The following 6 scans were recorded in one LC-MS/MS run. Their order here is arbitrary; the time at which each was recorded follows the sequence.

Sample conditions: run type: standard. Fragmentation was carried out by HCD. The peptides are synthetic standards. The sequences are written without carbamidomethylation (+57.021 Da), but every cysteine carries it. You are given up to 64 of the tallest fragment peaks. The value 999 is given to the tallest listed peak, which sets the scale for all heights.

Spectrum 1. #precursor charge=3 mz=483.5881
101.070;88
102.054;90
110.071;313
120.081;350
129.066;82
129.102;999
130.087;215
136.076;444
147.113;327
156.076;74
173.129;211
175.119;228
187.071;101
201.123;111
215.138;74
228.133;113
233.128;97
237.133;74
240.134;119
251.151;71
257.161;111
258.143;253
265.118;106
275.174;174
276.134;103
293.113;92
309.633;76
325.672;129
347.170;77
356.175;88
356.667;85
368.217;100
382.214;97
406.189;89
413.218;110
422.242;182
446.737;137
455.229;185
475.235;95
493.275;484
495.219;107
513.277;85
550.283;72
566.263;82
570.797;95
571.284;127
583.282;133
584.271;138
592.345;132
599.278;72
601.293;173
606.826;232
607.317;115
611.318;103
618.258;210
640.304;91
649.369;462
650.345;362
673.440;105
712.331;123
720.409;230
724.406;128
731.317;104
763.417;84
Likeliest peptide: QSKGAEQAGVAFQK (confidence 99%)
Labelled peaks:
ion	m/z
y1	147.113
y2	275.174
y3	422.242
y4	493.275
y5	592.345
y6	649.369
y7	720.409
b6	601.293
y1-H2O	129.102
y1-NH3	130.087
y2-H2O	257.161
y2-NH3	258.143
b5-NH3	455.229
b6-H2O	583.282
b6-NH3	584.271
b7-NH3	712.331
b7-H2O^2	356.175
b7-NH3^2	356.667
a1	101.070
int(AGV)	228.133
int(AFQ)	347.170
imm(E)	102.054
imm(F)	120.081
RT: 18.6 min

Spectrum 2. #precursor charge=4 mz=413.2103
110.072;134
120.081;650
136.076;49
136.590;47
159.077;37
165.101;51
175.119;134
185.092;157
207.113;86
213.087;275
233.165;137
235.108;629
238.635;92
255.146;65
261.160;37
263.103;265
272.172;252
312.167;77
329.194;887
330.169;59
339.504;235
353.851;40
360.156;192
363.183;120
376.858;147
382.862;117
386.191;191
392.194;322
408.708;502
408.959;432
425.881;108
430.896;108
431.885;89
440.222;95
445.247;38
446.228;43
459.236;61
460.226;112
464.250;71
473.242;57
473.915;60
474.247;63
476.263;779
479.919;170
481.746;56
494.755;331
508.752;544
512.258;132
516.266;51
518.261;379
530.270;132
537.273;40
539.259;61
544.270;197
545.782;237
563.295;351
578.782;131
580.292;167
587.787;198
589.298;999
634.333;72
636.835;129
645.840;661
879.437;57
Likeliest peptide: PDFLSYRHASFGPR (confidence 99%)
Labelled peaks:
ion	m/z
y1	175.119
y2	272.172
y2^2	136.590
y3	329.194
y3^2	165.101
y4	476.263
y4^2	238.635
y5	563.295
y6	634.333
y8^2	464.250
y9^2	545.782
y10^2	589.298
y11^2	645.840
y11^3	430.896
y12^3	479.919
y13^3	518.261
b2	213.087
b3	360.156
b4	473.242
b7	879.437
b7^2	440.222
b8^2	508.752
b8^3	339.504
b9^2	544.270
b9^3	363.183
b10^2	587.787
b10^3	392.194
b12^3	460.226
y2-NH3	255.146
y3-NH3	312.167
y4-NH3	459.236
y9-NH3^2	537.273
y10-H2O^2	580.292
y11-H2O^2	636.835
b10-H2O^2	578.782
a2	185.092
a4	445.247
precursor-H2O^4	408.708
precursor-NH3^4	408.959
int(AS)	159.077
int(SF-CO)	207.113
int(FL-CO)	233.165
int(SF)	235.108
int(FL)	261.160
int(DF)	263.103
imm(H)	110.072
imm(F)	120.081
imm(Y)	136.076
RT: 32.5 min

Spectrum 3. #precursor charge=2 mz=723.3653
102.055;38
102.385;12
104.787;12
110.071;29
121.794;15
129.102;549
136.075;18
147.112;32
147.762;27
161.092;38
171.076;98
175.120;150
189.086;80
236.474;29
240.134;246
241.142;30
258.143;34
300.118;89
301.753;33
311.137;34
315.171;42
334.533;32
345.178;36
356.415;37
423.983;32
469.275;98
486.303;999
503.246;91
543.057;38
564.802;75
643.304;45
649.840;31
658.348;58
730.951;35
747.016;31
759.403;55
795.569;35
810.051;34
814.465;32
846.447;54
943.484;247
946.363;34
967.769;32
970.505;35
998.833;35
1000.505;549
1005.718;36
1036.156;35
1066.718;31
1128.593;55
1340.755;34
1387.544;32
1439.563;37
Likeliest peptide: TSEKGPSTGDPTLR (confidence 99%)
Labelled peaks:
ion	m/z
y1	175.120
y4	486.303
y6	658.348
y7	759.403
y8	846.447
y9	943.484
y10	1000.505
y11	1128.593
y11^2	564.802
b2	189.086
b5	503.246
y4-NH3	469.275
b2-H2O	171.076
b3-H2O	300.118
a2	161.092
int(EK-H2O)	240.134
int(EK)	258.143
int(SEK)	345.178
imm(E)	102.055
RT: 17.0 min

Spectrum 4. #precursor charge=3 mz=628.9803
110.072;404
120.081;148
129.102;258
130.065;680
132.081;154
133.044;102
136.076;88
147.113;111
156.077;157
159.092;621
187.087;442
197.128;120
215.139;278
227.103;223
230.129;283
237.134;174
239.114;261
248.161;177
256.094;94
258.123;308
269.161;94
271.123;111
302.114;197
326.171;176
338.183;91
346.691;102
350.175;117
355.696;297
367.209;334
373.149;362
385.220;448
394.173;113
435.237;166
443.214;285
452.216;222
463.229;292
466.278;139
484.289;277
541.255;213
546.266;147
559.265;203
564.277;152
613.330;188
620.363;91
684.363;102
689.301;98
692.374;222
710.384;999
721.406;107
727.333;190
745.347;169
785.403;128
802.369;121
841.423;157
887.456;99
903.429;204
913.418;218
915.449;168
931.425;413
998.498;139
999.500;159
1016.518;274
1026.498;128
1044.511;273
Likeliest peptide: ELCRWWLMPEVHTK (confidence 99%)
Labelled peaks:
ion	m/z
y1	147.113
y2	248.161
y3	385.220
y4	484.289
y5	613.330
y6	710.384
y6^2	355.696
y7	841.423
b4	559.265
b5	745.347
b6	931.425
b7	1044.511
y1-H2O	129.102
y3-H2O	367.209
y4-H2O	466.278
y6-H2O	692.374
y6-H2O^2	346.691
b4-H2O	541.255
b5-H2O	727.333
b6-H2O	913.418
b7-H2O	1026.498
a2	215.139
a6	903.429
a7	1016.518
int(PE)	227.103
int(VH)	237.134
int(HT)	239.114
int(PEV)	326.171
int(VHT)	338.183
int(PEVH)	463.229
int(PEVHT)	564.277
int(CRWW)	689.301
imm(H)	110.072
imm(C(cam))	133.044
imm(W)	159.092
RT: 42.5 min

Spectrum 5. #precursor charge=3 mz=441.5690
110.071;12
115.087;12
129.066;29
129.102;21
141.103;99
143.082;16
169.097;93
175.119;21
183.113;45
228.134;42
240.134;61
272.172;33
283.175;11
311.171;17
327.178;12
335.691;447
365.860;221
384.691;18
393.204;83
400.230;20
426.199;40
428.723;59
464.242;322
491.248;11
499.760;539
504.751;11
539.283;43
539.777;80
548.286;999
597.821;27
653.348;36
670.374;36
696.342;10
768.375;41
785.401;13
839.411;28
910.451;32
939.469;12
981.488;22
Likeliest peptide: GAVPAAADGGRQPR (confidence 99%)
Labelled peaks:
ion	m/z
y1	175.119
y2	272.172
y3	400.230
y6	670.374
y6^2	335.691
y7	785.401
y7^2	393.204
y8^2	428.723
y9^2	464.242
y10^2	499.760
y11^2	548.286
y11^3	365.860
y12^2	597.821
b2	129.066
b3	228.134
y6-NH3	653.348
y6-NH3^2	327.178
y7-NH3	768.375
y7-NH3^2	384.691
y8-NH3	839.411
y9-NH3	910.451
y10-NH3	981.488
y10-NH3^2	491.248
y11-H2O^2	539.283
y11-NH3^2	539.777
int(AA-CO)	115.087
int(PA-CO)	141.103
int(AA)	143.082
int(PA)	169.097
int(PAA)	240.134
int(PAAA)	311.171
int(PAAAD)	426.199
RT: 14.2 min

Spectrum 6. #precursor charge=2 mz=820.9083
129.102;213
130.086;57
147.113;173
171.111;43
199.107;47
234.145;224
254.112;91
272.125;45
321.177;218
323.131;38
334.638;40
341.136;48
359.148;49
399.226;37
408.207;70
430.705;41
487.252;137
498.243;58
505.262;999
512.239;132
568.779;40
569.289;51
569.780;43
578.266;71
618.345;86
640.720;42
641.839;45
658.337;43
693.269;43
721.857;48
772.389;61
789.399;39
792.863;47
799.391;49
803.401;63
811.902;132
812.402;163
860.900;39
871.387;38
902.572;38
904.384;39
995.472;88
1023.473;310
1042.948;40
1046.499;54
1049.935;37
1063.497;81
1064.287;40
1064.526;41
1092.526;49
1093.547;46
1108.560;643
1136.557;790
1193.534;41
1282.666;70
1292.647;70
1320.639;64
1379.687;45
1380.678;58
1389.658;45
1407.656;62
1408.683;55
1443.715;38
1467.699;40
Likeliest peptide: PTCPRTFYIPSSSK (confidence 99%)
Labelled peaks:
ion	m/z
y1	147.113
y2	234.145
y3	321.177
y4	408.207
y5	505.262
y6	618.345
y11	1282.666
y11^2	641.839
y12^2	721.857
y13^2	772.389
b2	199.107
b7^2	430.705
b8	1023.473
b8^2	512.239
b9	1136.557
b9^2	568.779
b11	1320.639
b12	1407.656
y1-H2O	129.102
y1-NH3	130.086
y5-H2O	487.252
b12-H2O	1389.658
a2	171.111
a8	995.472
a9	1108.560
a11	1292.647
precursor-H2O^2	811.902
precursor-NH3^2	812.402
int(PSS-H2O)	254.112
int(PSS)	272.125
RT: 29.1 min